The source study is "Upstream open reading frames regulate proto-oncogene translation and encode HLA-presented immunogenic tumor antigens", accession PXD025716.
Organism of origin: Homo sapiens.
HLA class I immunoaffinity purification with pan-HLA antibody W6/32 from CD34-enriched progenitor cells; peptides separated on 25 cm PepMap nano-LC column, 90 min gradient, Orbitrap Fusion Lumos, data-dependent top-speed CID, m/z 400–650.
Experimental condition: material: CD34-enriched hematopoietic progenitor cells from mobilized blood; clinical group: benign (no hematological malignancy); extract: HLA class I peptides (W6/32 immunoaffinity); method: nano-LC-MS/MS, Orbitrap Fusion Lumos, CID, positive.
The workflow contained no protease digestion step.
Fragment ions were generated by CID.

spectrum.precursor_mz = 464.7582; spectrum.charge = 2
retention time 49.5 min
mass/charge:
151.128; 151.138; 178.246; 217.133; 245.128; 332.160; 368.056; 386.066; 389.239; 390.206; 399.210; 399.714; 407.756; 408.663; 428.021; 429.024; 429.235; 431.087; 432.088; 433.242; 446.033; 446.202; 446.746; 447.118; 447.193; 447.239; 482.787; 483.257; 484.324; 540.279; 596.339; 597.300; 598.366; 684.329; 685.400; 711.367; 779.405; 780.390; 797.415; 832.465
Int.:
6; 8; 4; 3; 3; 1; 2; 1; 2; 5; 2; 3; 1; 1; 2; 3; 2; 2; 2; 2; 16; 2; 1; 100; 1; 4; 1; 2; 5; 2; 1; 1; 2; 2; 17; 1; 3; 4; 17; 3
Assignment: LPNNTGSIL
P(correct): 80%
Competing matches: INPNTSGIL (10%)
The evidence is split between these peptides.
Neutral mass: 927.502 Da
What each peak is, taking the likeliest candidate: y4 at 389.239; b5 at 540.279; b6 at 597.300; b7 at 684.329; b8-H2O at 779.405; b8-NH3 at 780.390; b8 at 797.415